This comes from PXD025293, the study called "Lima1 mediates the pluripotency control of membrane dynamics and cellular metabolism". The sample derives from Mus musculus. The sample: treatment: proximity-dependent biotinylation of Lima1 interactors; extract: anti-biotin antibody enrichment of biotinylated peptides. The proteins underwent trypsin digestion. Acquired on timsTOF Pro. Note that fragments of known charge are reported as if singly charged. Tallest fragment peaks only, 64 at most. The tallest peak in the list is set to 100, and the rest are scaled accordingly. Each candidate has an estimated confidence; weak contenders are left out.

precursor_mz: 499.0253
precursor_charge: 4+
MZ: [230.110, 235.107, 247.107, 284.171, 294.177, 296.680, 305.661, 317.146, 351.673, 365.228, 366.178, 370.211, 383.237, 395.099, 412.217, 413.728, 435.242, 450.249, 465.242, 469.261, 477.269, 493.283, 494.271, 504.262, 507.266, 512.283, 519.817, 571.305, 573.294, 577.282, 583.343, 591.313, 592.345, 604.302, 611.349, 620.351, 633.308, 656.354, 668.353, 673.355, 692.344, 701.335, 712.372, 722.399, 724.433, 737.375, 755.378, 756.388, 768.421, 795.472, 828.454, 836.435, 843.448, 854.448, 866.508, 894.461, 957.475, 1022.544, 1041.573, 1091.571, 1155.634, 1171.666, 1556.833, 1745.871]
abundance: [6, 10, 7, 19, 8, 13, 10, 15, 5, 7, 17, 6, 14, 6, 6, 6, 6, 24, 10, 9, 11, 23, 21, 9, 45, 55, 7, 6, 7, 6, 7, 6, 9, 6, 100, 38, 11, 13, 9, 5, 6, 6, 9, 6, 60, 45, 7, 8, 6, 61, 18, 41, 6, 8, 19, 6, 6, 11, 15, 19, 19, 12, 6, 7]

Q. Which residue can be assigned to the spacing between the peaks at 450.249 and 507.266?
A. Taking the difference yields 57.017, in agreement with glycine (G), residue mass 57.021.

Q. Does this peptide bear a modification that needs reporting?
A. No, there is none to report.

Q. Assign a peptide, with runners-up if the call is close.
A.
1. VNVHGIFSVSSAALVEVHK, probability 0.99

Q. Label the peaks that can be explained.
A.
611.349	y5
795.472	y7
724.433	y6
512.283	y4
507.266	b5
836.435	b8-18
620.351	b6
450.249	b4
494.271	y4-18
284.171	y2
866.508	y8
366.178	internal-EVH
317.146	internal-SSAA
383.237	y3
1022.544	b10-18
465.242	internal-VEVH
235.107	internal-FS
854.448	b8
365.228	y3-18

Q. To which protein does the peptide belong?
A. Heat shock 70 kDa protein 4 (Hspa4, Q61316), residues 484 to 502.